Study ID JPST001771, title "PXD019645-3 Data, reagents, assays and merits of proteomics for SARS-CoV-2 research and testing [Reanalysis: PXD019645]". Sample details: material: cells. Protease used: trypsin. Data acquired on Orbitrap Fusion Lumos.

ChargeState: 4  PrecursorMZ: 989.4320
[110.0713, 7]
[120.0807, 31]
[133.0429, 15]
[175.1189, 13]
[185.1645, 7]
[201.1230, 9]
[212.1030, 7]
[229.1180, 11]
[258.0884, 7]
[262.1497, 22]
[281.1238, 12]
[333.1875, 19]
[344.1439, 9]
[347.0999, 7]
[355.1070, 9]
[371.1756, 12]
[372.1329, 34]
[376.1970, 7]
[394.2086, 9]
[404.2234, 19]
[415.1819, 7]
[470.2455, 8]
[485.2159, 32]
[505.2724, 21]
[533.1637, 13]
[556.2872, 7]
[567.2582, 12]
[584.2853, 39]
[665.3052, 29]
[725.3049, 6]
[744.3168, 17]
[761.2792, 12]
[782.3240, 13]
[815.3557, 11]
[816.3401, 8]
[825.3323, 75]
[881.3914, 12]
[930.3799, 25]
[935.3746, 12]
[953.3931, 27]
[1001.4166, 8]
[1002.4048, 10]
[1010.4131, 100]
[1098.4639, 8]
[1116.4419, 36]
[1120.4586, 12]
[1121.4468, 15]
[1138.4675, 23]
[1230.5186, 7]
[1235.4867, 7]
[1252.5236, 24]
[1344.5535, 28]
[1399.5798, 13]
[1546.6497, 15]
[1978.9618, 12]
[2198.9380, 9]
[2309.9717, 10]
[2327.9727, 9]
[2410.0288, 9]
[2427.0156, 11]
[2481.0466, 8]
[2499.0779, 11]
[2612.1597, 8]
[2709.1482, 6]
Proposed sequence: NPC[Carbamidomethyl]IVC[Carbamidomethyl]ADADLDLAVEC[Carbamidomethyl]AHQGVFFNQGQC[Carbamidomethyl]C[Carbamidomethyl]TAASR
Confidence in the match: 98%
Other contenders: none found
Mods: carbamidomethylation on C3, carbamidomethylation on C6, carbamidomethylation on C17, carbamidomethylation on C29 and carbamidomethylation on C30
Elemental formula: C162H252N50O56S5
Matched intensity: 85%
Cleavages seen: 27 of 34
Neutral mass: 3953.699 Da
Order not shown by the fragments: N1-P2, L11-D12, L13-A14, C17-G21
Interpreted peaks:
y1	175.12
y2	262.15
y3	333.19
y4	404.22
y5	505.27
y6	665.31
y7	825.33
y8	953.39
y9	1010.41
y10	1138.47
y11	1252.52
y12	1399.58
y13	1546.65
y19	2198.94
y20	2327.97
y21	2427.02
b2	212.10
b3	372.13
b4	485.22
b5	584.29
b6	744.32
b7	815.36
b8	930.38
b9	1001.42
b10	1116.44
b12	1344.55
b21	2309.97
y8-H2O	935.37
y10-H2O	1120.46
y10-NH3	1121.45
y11-NH3	1235.49
y21-NH3	2410.03
y22-NH3	2481.05
y24-NH3	2709.15
b3-NH3	355.11
b5-NH3	567.26
a5	556.29
internal DL-CO	201.12
internal DL	229.12
internal PC[Carbamidomethyl]	258.09
internal DLD	344.14
internal C[Carbamidomethyl]AD	347.10
internal PC[Carbamidomethyl]I	371.18
internal DADL	415.18
internal PC[Carbamidomethyl]IV	470.25
H immonium	110.07
F immonium	120.08
C(cam) immonium	133.04